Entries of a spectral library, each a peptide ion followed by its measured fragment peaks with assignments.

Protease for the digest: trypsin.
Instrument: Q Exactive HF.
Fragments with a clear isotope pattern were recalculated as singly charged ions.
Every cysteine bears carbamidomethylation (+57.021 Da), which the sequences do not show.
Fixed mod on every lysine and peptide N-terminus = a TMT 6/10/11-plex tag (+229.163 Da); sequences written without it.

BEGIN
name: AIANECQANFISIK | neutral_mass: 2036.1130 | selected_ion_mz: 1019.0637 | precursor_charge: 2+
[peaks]
(230.1695 100%) [whole tag] / (376.2741 47%) [y1] / (212.6715 42%) / (301.2062 40%) [b1]
(414.2898 25%) [b2] / (576.3896 23%) [y3] / (273.2114 22%) [a1] / (485.3267 19%) [b3]
(212.6781 19%) / (138.0546 15%) / (728.4109 14%) [b5] / (1348.6443 12%) [b10]
(386.2946 10%) [a2] / (188.1591 9%) / (489.3577 9%) [y2] / (175.1184 9%)
(1016.4992 9%) [b7] / (1201.5732 8%) [b9] / (248.1799 7%) / (120.0807 7%) [immonium F]
(599.3685 7%) [b4] / (204.0860 6%) / (176.1594 6%) / (950.5826 5%) [y6]
(163.0597 5%) / (303.8786 5%) / (1986.0137 4%) / (700.4160 4%) [a5]
(173.1492 4%) / (870.2840 4%) / (168.0648 4%) / (209.5195 4%)
(374.6588 3%) / (289.0958 3%) [int. CQ] / (186.0757 3%) / (1035.7568 3%)
(288.9033 3%) / (1244.5865 3%) / (889.4429 3%) / (516.6635 3%)
(651.3625 3%) / (258.3134 3%) / (1332.4158 3%) / (1250.7256 3%)
(1088.5366 3%) / (139.7545 3%) / (124.1681 3%) / (860.4457 3%) [y13-NH3++]
(287.1905 3%) / (486.6913 3%) / (545.7986 3%) / (434.1016 3%)
(247.9627 2%) / (186.1528 2%) / (164.5804 2%) / (228.2812 2%)
(193.7742 2%) / (245.3132 2%)
END
Confidence in the match: very high

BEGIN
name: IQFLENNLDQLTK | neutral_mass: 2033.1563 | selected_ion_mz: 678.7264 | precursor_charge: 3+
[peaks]
(477.3228 100%) [y2] / (230.1701 91%) [whole tag] / (471.3122 85%) [b2] / (618.3802 85%) [b3]
(376.2751 79%) [y1] / (212.6927 60%) / (860.5060 52%) [b5] / (212.6863 41%)
(731.4653 40%) [b4] / (444.3014 39%) / (343.2536 38%) [b1] / (120.0809 34%) [immonium F]
(889.4705 31%) / (590.4086 27%) [y3] / (248.1805 19%) / (1088.5931 18%) [b7]
(833.4918 16%) [y5] / (315.2589 16%) [a1] / (539.3383 16%) / (590.3852 16%) [a3]
(718.4655 16%) [y4] / (229.0929 15%) [int. NN] / (974.5513 14%) [b6] / (244.0927 13%) [int. EN]
(473.3006 11%) / (184.0718 10%) / (197.1285 9%) / (888.4683 9%)
(574.3014 9%) / (297.1553 8%) / (155.1176 8%) / (701.4383 8%) [y4-NH3]
(391.1615 7%) / (226.0822 7%) [int. EN-H2O] / (329.2381 7%) / (294.1815 7%)
(160.8081 7%) / (212.0663 7%) / (487.2872 7%) / (832.5096 7%) [a5]
(472.2960 7%) / (703.4700 6%) [a4] / (136.0759 6%) / (214.1190 6%)
(603.2852 5%) / (187.1442 5%) / (585.3821 5%) / (1067.5975 5%)
(1514.1793 5%) / (331.2176 5%) / (583.2511 5%) / (181.5128 5%)
(318.2150 5%) / (1376.7241 5%) / (186.1531 5%) / (688.4210 5%)
(509.3839 5%) / (386.2341 5%) / (325.8860 5%) / (488.1763 5%)
(305.8546 4%) / (1636.2896 4%) / (1116.9983 4%) / (640.0869 4%)
END
Confidence in the match: very high